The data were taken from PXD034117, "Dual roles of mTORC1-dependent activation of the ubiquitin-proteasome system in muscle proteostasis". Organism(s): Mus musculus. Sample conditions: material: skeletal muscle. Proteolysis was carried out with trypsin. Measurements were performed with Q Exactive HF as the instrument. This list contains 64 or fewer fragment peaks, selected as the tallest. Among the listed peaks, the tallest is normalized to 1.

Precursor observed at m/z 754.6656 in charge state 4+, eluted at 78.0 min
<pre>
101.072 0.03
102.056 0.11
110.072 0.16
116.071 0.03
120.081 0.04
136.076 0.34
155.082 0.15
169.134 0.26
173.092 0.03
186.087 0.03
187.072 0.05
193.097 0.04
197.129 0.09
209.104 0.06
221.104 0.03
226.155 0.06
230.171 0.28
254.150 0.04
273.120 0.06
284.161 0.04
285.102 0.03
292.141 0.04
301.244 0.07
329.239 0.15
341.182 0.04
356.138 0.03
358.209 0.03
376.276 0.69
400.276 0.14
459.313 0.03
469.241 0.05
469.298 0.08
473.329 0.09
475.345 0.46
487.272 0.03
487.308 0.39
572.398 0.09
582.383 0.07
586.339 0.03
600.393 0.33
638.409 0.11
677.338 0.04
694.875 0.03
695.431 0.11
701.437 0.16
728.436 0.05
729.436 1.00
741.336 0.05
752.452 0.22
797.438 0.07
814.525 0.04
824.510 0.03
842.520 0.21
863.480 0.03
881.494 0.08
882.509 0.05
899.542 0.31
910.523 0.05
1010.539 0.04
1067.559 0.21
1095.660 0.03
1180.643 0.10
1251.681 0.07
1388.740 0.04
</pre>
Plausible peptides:
#1 (tmt)-VASIEIGPVSGQIM(ox)HAIGEEGGYVK(tmt) (prob. 0.99)
Modified residues: a TMT 6/10/11-plex tag on the N-terminus, oxidation on M14 and a TMT 6/10/11-plex tag on K25 | Monoisotopic mass: 3014.6153 Da | Error: +6.0 ppm | Share of listed intensity explained: 90% | Backbone bonds with an ion: 19 of 24 | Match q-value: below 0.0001 | Order taken from the database: P8-V9, S10-M14
Annotated peaks:
y1: 376.276
y2: 475.345
y3: 638.409
y4: 695.431
y5: 752.452
y6: 881.494
y7: 1010.539
y8: 1067.559
y9: 1180.643
y10: 1251.681
y11: 1388.740
y11(2+): 694.875
b1: 329.239
b2: 400.276
b3: 487.308
b4: 600.393
b5: 729.436
b6: 842.520
b7: 899.542
b9: 1095.660
y6-H2O: 863.480
b3-H2O: 469.298
b4-H2O: 582.383
b6-H2O: 824.510
a1: 301.244
a3: 459.313
a4: 572.398
a5: 701.437
a6: 814.525
GP internal: 155.082
PV-CO internal: 169.134
GQ internal: 186.087
GE internal: 187.072
PV internal: 197.129
HA internal: 209.104
GPV internal: 254.150
SGQ internal: 273.120
PVS internal: 284.161
M(ox)H internal: 285.102
GPVS internal: 341.182
M(ox)HA internal: 356.138
PVSGQ internal: 469.241
Q immonium: 101.072
E immonium: 102.056
H immonium: 110.072
Y immonium: 136.076
tag ion: 230.171